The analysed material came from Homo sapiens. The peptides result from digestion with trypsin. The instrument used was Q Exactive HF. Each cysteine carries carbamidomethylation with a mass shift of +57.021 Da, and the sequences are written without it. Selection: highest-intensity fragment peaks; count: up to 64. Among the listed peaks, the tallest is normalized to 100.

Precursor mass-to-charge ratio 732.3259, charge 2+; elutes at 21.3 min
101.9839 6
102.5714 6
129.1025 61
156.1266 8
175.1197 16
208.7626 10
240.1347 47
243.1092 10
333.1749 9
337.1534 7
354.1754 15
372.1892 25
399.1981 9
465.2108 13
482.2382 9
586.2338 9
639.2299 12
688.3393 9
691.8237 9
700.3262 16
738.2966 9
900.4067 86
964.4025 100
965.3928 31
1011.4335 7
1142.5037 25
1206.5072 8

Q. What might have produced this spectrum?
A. EKNQPEVDM[Oxidation]SDR (0.99)

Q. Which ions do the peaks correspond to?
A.
  175.1197 y1
  240.1347 b2-H2O
  243.1092 int NQ
  354.1754 b3-H2O
  372.1892 b3
  482.2382 b4-H2O
  639.2299 y5
  700.3262 precursor-CH4SO^2
  738.2966 y6
  900.4067 y8-CH4SO
  964.4025 y8
  1142.5037 y10-CH4SO
  1206.5072 y10

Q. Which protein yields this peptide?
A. Ras suppressor protein 1 (RSU1, Q15404), residues 14 to 25.